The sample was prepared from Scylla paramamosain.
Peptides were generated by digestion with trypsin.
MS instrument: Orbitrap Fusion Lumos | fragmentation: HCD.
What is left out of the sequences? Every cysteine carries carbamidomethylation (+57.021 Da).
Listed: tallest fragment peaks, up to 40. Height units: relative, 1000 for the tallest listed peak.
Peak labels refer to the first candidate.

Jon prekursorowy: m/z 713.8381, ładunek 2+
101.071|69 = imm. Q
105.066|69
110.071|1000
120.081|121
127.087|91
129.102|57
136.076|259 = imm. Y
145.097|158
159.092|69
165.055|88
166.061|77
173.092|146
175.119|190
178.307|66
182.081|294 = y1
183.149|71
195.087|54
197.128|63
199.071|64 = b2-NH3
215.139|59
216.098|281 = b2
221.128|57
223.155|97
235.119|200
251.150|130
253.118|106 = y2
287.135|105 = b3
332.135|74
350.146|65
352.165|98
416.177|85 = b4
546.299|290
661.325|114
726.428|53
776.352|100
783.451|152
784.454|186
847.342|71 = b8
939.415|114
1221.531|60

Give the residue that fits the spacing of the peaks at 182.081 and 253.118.
The step is 71.037; alanine (A) has residue mass 71.037 and matches it.

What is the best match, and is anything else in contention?
SQAESQTDLITAY
Reliability: 0.99

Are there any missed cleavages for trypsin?
No missed cleavages.